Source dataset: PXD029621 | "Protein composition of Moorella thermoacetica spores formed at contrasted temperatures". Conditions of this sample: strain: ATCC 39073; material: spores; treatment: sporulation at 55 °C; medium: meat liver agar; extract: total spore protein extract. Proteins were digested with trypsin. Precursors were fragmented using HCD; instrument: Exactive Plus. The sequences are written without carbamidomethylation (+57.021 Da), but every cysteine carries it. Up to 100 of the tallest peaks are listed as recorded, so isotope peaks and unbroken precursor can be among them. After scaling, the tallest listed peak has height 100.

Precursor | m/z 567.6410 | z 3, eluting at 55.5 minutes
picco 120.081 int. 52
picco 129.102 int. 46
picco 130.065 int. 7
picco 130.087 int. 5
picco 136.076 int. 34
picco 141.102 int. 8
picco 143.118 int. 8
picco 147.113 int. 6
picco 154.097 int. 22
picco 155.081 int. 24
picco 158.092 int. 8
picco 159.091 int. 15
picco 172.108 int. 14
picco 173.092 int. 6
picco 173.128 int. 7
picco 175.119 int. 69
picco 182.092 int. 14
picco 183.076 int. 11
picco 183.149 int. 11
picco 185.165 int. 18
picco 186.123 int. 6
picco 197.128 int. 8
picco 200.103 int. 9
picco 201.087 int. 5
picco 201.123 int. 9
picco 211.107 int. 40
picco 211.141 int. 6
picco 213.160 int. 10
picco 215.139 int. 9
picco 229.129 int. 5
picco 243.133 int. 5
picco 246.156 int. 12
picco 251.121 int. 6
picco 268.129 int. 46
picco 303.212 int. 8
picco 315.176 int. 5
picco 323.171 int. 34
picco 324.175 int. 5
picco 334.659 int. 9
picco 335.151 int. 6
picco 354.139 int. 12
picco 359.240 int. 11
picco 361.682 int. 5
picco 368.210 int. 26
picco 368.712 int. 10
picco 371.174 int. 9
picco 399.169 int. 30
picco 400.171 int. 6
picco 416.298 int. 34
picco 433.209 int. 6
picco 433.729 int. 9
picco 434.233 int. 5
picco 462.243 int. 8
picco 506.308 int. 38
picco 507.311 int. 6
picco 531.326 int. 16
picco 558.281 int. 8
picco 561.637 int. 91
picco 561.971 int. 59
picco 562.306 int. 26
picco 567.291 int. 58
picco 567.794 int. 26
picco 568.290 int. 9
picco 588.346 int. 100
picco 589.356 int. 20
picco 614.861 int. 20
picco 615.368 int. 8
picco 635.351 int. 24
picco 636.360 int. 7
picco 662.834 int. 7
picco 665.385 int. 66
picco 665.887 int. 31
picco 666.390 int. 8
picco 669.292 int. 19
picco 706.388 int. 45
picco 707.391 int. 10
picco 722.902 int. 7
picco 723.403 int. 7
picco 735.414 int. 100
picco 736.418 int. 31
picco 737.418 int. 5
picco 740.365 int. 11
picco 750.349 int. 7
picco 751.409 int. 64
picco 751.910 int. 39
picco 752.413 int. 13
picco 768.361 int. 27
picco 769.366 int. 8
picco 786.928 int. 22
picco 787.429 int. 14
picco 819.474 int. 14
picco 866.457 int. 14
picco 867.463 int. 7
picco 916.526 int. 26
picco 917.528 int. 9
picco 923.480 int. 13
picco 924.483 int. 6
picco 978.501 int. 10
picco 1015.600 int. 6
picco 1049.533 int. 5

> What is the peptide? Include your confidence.
QAGDTGRVPLAEFIAR
Assignment confidence: 99%
Alternatives: -

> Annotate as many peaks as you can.
175.119 y1
246.156 y2
359.240 y3
506.308 y4
635.351 y5
706.388 y6
819.474 y7
916.526 y8
1015.600 y9
614.861 y11²⁺
665.385 y12²⁺
722.902 y13²⁺
751.409 y14²⁺
786.928 y15²⁺
200.103 b2
158.092 y1-NH3
182.092 b2-H2O
183.076 b2-NH3
354.139 b4-H2O
669.292 b7-NH3
334.659 b7-H2O²⁺
335.151 b7-NH3²⁺
768.361 b8-NH3
433.209 b9-NH3²⁺
978.501 b10-NH3
1049.533 b11-NH3
662.834 b13-H2O²⁺
172.108 a2
229.129 a3
561.637 p-H2O³⁺
173.092 int. AE-CO
197.128 int. VP
201.087 int. AE
315.176 int. TGR
120.081 F immonium
507.311 y4 13C
561.971 p-H2O³⁺ 13C
562.306 p-H2O³⁺ 13C2
615.368 y11²⁺ 13C
636.360 y5 13C
665.887 y12²⁺ 13C
666.390 y12²⁺ 13C2
707.391 y6 13C
723.403 y13²⁺ 13C
751.910 y14²⁺ 13C
752.413 y14²⁺ 13C2
769.366 b8-NH3 13C
787.429 y15²⁺ 13C
917.528 y8 13C

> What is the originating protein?
Threonine--tRNA ligase (thrS, Q2RHM9), residues 609 to 624; it is shared, with other genes numbering 1.

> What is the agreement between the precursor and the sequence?
Referenced to the computed m/z of 567.6408, the error is +0.4 ppm.

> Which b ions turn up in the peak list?
b2.

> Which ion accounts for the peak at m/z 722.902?
Ion: y13²⁺. m/z: 722.902. Corresponds to the last 13 residues (DTGRVPLAEFIAR), charge 2+.